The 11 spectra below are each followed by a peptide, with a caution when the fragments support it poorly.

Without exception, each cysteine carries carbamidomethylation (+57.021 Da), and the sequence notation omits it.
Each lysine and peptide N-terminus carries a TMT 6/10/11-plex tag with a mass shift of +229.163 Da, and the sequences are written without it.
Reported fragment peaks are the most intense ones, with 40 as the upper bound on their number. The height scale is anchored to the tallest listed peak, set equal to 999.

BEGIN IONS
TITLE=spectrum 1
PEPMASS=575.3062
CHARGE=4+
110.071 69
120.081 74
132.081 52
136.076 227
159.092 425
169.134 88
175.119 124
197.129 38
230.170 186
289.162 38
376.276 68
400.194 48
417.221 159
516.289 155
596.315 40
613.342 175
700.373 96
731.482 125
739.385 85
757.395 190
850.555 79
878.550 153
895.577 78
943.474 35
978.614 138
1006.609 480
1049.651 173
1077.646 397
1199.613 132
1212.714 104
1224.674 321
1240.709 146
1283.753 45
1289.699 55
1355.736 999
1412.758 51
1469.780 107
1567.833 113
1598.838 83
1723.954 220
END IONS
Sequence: SGKFQAYDWGSPVQNR (secure)
Modifications: only the fixed ones | Theoretical neutral mass: 2297.1959 Da | Bonds covered: 13 of 15 | Residues the ladder does not order: S1-K3
Interpreted peaks:
175.119,y1 +R
289.162,y2 +N
417.221,y3 +Q
516.289,y4 +V
613.342,y5 +P
700.373,y6 +S
757.395,y7 +G
943.474,y8 +W
731.482,b3 +SGK
878.550,b4 +F
1006.609,b5 +Q
1077.646,b6 +A
1240.709,b7 +Y
1355.736,b8 +D
1598.838,b10 +WG
400.194,y3-NH3
596.315,y5-NH3
739.385,y7-H2O
850.555,a4
978.614,a5
1049.651,a6
1212.714,a7
169.134,internal PV-CO
197.129,internal PV
120.081,immonium F
136.076,immonium Y
159.092,immonium W
230.170,tag ion

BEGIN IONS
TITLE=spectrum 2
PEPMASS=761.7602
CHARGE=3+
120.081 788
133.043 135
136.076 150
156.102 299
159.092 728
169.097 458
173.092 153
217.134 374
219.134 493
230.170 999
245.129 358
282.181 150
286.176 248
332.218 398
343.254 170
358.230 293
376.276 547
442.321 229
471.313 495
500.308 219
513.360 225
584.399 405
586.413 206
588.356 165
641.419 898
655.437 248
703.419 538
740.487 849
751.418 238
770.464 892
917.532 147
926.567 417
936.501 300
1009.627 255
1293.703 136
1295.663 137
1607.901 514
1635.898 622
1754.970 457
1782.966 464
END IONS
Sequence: IVAQVWPFLGQYM(+15.99)EK (secure)
Modifications: oxidation on M13 | Theoretical neutral mass: 2282.2539 Da | Bonds covered: 7 of 14 | Residues the ladder does not order: P7-E14
Interpreted peaks:
376.276,y1 +K
343.254,b1 +I
442.321,b2 +V
513.360,b3 +A
641.419,b4 +Q
740.487,b5 +V
926.567,b6 +W
588.356,y3-CH4SO
751.418,y4-CH4SO
936.501,y6-CH4SO
1293.703,y9-CH4SO
120.081,immonium F
136.076,immonium Y
159.092,immonium W
230.170,tag ion

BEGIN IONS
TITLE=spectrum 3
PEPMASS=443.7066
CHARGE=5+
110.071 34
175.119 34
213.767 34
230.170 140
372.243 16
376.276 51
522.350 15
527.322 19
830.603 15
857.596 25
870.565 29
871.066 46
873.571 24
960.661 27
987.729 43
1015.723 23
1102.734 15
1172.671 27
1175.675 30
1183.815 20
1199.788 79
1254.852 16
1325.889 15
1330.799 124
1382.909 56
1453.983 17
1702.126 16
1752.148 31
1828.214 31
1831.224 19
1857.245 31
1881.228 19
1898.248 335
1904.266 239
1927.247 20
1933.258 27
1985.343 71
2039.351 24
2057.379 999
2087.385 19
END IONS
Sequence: AKKPAAAGVKK (probable)
Modifications: only the fixed ones | Theoretical neutral mass: 2213.4962 Da | Bonds covered: 7 of 10 | Residues the ladder does not order: A1-K3, V9-K10
Interpreted peaks:
376.276,y1 +K
960.661,y5
1102.734,y7 +AA
1199.788,y8 +P
1015.723,b3 +AKK
1183.815,b5 +PA
1254.852,b6 +A
1325.889,b7 +A
1382.909,b8 +G
987.729,a3
230.170,tag ion

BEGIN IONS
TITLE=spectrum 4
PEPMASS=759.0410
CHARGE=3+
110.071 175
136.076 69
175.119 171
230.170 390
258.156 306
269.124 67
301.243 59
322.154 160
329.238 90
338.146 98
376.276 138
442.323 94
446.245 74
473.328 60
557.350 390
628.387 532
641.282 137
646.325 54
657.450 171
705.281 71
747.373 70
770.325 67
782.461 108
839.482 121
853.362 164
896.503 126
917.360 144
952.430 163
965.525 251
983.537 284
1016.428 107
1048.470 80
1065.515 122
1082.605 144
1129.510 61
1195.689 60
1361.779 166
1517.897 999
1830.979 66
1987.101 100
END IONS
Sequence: VLDAPGGGSVLVM(+15.99)EHMDM(+15.99)R (probable)
Modifications: oxidation on M13 and oxidation on M18 | Theoretical neutral mass: 2274.1010 Da | Bonds covered: 13 of 18 | Residues the ladder does not order: P5-G6, V12-E14, H15-D17
Interpreted peaks:
175.119,y1 +R
322.154,y2 +M(+15.99)
705.281,y5 +HMD
329.238,b1 +V
442.323,b2 +L
557.350,b3 +D
628.387,b4 +A
782.461,b6 +PG
839.482,b7 +G
896.503,b8 +G
983.537,b9 +S
1082.605,b10 +V
1195.689,b11 +L
258.156,y2-CH4SO
641.282,y5-CH4SO
770.325,y6-CH4SO
917.360,y7-CH4SO
1016.428,y8-CH4SO
1129.510,y9-CH4SO
965.525,b9-H2O
301.243,a1
269.124,internal PGGG
110.071,immonium H
230.170,tag ion

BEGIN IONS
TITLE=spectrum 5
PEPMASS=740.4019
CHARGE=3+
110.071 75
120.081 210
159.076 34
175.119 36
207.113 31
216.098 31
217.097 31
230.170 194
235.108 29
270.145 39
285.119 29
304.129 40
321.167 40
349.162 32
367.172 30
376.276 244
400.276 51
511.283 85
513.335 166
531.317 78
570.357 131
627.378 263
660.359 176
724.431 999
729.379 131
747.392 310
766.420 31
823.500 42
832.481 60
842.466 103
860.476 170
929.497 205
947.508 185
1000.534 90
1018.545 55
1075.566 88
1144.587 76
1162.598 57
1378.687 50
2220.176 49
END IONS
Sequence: GLMESISAGSFSVPGGHK (secure)
Modifications: only the fixed ones | Theoretical neutral mass: 2218.1822 Da | Bonds covered: 15 of 17 | Residues the ladder does not order: G1-L2, F11-S12
Interpreted peaks:
376.276,y1 +K
513.335,y2 +H
570.357,y3 +G
627.378,y4 +G
724.431,y5 +P
823.500,y6 +V
400.276,b2 +GL
531.317,b3 +M
660.359,b4 +E
747.392,b5 +S
860.476,b6 +I
947.508,b7 +S
1018.545,b8 +A
1075.566,b9 +G
1162.598,b10 +S
729.379,b5-H2O
842.466,b6-H2O
929.497,b7-H2O
1000.534,b8-H2O
1144.587,b10-H2O
1378.687,b12-H2O
832.481,a6
159.076,internal SA
207.113,internal SF-CO
216.098,internal SAG
217.097,internal SF-H2O
235.108,internal SF
349.162,internal PGGH
110.071,immonium H
120.081,immonium F
230.170,tag ion

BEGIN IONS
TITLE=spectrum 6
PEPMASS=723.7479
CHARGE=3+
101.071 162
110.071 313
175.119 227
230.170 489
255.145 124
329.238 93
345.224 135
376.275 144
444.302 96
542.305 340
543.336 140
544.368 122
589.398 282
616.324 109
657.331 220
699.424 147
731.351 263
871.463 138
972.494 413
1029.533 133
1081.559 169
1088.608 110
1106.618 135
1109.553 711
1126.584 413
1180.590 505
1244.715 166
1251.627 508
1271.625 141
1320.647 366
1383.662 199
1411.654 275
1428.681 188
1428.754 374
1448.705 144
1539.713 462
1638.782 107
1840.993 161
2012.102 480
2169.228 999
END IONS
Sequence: VAEVAPEERENVAVAK (probable)
Modifications: only the fixed ones | Theoretical neutral mass: 2168.2207 Da | Bonds covered: 4 of 15 | Residues the ladder does not order: A2-A5, P6-E7, E8-A15
Interpreted peaks:
376.275,y1 +K
1244.715,y9
1840.993,y15
329.238,b1 +V
699.424,b5
2169.228,prec
230.170,tag ion

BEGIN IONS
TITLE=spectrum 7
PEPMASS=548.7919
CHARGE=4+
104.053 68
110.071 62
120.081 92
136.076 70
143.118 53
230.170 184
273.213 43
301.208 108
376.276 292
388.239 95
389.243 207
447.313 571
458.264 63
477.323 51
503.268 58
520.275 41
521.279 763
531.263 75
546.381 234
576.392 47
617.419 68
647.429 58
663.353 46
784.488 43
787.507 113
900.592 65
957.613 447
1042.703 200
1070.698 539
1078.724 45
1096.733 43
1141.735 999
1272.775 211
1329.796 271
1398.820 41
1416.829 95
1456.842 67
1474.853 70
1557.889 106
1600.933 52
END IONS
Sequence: TYSTSFTPMYHAVTK (probable)
Modifications: only the fixed ones | Theoretical neutral mass: 2191.1389 Da | Bonds covered: 5 of 14 | Residues the ladder does not order: T1-Y10
Interpreted peaks:
376.276,y1 +K
477.323,y2 +T
576.392,y3 +V
647.429,y4 +A
784.488,y5 +H
104.053,immonium M
110.071,immonium H
120.081,immonium F
136.076,immonium Y
230.170,tag ion

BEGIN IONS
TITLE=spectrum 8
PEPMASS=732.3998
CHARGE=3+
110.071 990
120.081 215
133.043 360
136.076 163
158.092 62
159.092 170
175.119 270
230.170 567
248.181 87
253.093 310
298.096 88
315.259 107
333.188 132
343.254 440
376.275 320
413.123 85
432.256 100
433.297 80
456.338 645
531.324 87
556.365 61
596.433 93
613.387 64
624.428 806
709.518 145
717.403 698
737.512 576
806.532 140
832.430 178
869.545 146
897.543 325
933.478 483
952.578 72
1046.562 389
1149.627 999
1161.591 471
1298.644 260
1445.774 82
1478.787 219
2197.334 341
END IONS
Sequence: ILPALCHDITDWVVGTR (secure)
Modifications: only the fixed ones | Theoretical neutral mass: 2194.1771 Da | Bonds covered: 14 of 16 | Residues the ladder does not order: P3-A4, G15-T16
Interpreted peaks:
175.119,y1 +R
333.188,y3 +GT
432.256,y4 +V
531.324,y5 +V
717.403,y6 +W
832.430,y7 +D
933.478,y8 +T
1046.562,y9 +I
1161.591,y10 +D
1298.644,y11 +H
343.254,b1 +I
456.338,b2 +L
624.428,b4 +PA
737.512,b5 +L
897.543,b6 +C
1149.627,b8 +HD
1478.787,b11 +ITD
158.092,y1-NH3
315.259,a1
596.433,a4
709.518,a5
869.545,a6
253.093,internal HD
298.096,internal CH
413.123,internal CHD
110.071,immonium H
133.043,immonium C(cam)
159.092,immonium W
230.170,tag ion

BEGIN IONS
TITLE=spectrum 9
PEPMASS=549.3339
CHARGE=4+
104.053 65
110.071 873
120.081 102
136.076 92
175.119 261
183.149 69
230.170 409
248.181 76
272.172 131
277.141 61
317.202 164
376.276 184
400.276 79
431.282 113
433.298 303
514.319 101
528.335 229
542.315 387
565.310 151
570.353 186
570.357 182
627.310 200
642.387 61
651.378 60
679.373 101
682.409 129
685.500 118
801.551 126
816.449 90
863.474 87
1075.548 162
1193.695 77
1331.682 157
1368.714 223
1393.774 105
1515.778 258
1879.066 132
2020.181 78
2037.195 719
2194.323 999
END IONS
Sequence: VKYEGASAEVGKLR (uncertain)
Interpreted peaks:
175.119,y1 +R
801.551,y5
1193.695,b7
1393.774,b9 +AE
2194.323,prec
136.076,immonium Y
230.170,tag ion

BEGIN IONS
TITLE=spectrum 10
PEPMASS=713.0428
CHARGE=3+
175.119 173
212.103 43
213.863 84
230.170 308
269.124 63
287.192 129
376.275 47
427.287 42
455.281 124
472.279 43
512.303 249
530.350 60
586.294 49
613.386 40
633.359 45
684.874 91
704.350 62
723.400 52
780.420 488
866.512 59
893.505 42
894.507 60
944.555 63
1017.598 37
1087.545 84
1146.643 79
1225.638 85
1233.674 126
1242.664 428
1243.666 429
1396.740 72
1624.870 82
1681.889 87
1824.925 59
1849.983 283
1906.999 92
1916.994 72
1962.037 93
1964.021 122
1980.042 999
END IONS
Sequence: TKEAEESYM(+15.99)M(+15.99)AK (probable)
Modifications: oxidation on M9 and oxidation on M10 | Theoretical neutral mass: 2136.1051 Da | Bonds covered: 5 of 11 | Residues the ladder does not order: T1-E5, M9-A11
Interpreted peaks:
376.275,y1 +K
1017.598,b5
1146.643,b6 +E
1233.674,b7 +S
1396.740,b8 +Y
530.350,y3-CH4SO
230.170,tag ion

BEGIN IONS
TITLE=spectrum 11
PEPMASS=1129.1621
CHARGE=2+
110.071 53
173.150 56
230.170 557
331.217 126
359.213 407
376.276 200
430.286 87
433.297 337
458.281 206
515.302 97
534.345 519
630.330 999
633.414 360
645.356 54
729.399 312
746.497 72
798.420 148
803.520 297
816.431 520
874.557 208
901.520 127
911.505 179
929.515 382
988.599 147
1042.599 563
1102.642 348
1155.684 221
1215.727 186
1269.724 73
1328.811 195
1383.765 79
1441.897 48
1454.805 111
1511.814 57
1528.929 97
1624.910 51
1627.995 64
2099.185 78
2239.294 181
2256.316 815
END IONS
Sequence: EVGDVSILINNAGIVTGK (secure)
Modifications: only the fixed ones | Theoretical neutral mass: 2256.3095 Da | Bonds covered: 17 of 17 | Residues the ladder does not order: none
Interpreted peaks:
376.276,y1 +K
433.297,y2 +G
534.345,y3 +T
633.414,y4 +V
746.497,y5 +I
803.520,y6 +G
874.557,y7 +A
988.599,y8 +N
1102.642,y9 +N
1215.727,y10 +I
1328.811,y11 +L
1441.897,y12 +I
1528.929,y13 +S
1627.995,y14 +V
359.213,b1 +E
458.281,b2 +V
515.302,b3 +G
630.330,b4 +D
729.399,b5 +V
816.431,b6 +S
929.515,b7 +I
1042.599,b8 +L
1155.684,b9 +I
1269.724,b10 +N
1383.765,b11 +N
1454.805,b12 +A
1624.910,b14 +GI
798.420,b6-H2O
911.505,b7-H2O
331.217,a1
430.286,a2
901.520,a7
230.170,tag ion

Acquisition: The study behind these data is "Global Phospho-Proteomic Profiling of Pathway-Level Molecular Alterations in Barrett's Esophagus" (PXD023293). Sample organism: Homo sapiens. Proteolysis was carried out with trypsin. The instrument was Q Exactive HF-X. Charge deconvolution was applied to those fragments whose charge was readable.